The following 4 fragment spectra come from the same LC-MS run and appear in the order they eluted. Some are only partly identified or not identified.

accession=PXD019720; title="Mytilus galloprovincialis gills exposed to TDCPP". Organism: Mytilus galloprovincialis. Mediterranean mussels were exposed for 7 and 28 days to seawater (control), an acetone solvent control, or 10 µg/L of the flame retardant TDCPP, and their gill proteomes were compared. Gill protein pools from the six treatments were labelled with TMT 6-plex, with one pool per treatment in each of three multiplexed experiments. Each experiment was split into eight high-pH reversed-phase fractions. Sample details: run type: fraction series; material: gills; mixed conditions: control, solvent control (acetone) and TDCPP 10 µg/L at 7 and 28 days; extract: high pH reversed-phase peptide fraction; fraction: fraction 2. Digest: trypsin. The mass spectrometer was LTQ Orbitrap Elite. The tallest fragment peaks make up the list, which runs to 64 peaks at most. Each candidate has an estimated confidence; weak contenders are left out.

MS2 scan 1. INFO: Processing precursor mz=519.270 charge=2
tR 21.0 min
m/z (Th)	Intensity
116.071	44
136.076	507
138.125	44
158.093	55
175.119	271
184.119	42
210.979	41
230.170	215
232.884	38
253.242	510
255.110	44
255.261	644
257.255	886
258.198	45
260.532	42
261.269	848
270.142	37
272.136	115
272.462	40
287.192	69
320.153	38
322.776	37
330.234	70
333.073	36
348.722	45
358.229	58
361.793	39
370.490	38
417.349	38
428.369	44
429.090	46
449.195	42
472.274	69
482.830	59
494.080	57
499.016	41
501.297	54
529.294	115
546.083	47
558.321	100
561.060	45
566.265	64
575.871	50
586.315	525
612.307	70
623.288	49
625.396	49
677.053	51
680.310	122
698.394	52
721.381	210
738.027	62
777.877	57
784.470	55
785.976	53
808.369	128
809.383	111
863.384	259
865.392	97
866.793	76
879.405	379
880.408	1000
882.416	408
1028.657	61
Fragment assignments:
m/z 175.119: y1
m/z 566.265: y5
m/z 623.288: y6
m/z 680.310: y7
m/z 287.192: b1
m/z 358.229: b2
m/z 472.274: b4
m/z 529.294: b5
m/z 586.315: b6
m/z 158.093: y1-NH3
m/z 272.136: y2-NH3
m/z 330.234: a2
m/z 501.297: a5
m/z 558.321: a6
m/z 136.076: immonium Y
m/z 230.170: cleaved tag
Possible sequences:
1) (+229.16)-GAGGGGYNR, good, 95%
PTMs: a TMT 6/10/11-plex tag on the N-terminus; Molecular formula: C40[13C]4H69N14[15N]O14

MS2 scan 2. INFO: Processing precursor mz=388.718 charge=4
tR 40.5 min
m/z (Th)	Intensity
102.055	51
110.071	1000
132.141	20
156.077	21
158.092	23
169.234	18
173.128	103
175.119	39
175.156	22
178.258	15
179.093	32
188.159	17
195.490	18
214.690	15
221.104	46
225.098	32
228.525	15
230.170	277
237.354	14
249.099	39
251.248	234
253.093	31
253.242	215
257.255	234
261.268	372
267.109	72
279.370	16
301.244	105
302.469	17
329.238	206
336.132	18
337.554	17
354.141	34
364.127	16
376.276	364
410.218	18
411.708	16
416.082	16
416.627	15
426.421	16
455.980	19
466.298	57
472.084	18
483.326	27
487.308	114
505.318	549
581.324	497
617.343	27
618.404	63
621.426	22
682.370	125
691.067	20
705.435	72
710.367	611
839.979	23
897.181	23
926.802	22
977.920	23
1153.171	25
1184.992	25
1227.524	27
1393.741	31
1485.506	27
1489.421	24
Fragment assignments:
m/z 376.276: y1
m/z 505.318: y2
m/z 618.404: y3
m/z 705.435: y4
m/z 329.238: b1
m/z 466.298: b2
m/z 581.324: b3
m/z 710.367: b4
m/z 487.308: y2-H2O
m/z 301.244: a1
m/z 682.370: a4
m/z 225.098: HS internal
m/z 249.099: EH-H2O internal
m/z 253.093: HD internal
m/z 267.109: EH internal
m/z 336.132: EHS-H2O internal
m/z 354.141: EHS internal
m/z 102.055: immonium E
m/z 110.071: immonium H
m/z 230.170: cleaved tag
Possible sequences:
1) (+229.16)-VHDEHSIEK(+229.16), firm, 99%
PTMs: a TMT 6/10/11-plex tag on the N-terminus and a TMT 6/10/11-plex tag on K9; Molecular formula: C62[13C]8H112N16[15N]2O21

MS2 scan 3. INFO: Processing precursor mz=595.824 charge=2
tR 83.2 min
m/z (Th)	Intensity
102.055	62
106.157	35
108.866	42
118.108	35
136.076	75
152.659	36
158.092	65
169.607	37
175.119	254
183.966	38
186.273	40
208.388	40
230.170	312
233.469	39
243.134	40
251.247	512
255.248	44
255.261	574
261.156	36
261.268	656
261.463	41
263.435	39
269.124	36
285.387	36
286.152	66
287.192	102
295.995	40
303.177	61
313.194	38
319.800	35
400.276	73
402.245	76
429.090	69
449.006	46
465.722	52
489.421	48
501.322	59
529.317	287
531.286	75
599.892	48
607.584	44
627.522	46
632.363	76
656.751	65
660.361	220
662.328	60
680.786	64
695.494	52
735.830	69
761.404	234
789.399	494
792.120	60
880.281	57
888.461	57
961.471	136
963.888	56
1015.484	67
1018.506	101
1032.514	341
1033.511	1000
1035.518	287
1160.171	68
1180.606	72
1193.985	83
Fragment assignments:
m/z 175.119: y1
m/z 303.177: y2
m/z 402.245: y3
m/z 531.286: y4
m/z 662.328: y5
m/z 287.192: b1
m/z 400.276: b2
m/z 529.317: b3
m/z 660.361: b4
m/z 789.399: b5
m/z 888.461: b6
m/z 158.092: y1-NH3
m/z 286.152: y2-NH3
m/z 501.322: a3
m/z 632.363: a4
m/z 761.404: a5
m/z 102.055: immonium E
m/z 230.170: cleaved tag
Possible sequences:
1) (+229.16)-GIEMEVQR, good, 95%
PTMs: a TMT 6/10/11-plex tag on the N-terminus; Molecular formula: C47[13C]4H88N13[15N]O16S

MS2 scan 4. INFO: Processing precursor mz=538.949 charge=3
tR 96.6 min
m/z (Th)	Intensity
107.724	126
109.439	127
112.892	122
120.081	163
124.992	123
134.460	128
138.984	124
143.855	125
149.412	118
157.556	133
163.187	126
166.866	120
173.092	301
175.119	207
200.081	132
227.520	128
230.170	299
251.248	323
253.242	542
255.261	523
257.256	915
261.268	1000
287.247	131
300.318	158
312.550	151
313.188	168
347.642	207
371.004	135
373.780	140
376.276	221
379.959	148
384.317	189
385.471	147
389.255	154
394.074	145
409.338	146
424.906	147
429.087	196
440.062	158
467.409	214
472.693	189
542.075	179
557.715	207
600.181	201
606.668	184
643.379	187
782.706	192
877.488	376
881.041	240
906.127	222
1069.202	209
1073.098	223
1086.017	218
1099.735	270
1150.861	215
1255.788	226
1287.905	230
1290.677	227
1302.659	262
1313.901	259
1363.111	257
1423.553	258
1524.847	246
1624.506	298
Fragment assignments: no ion series assigned
Possible sequences: none found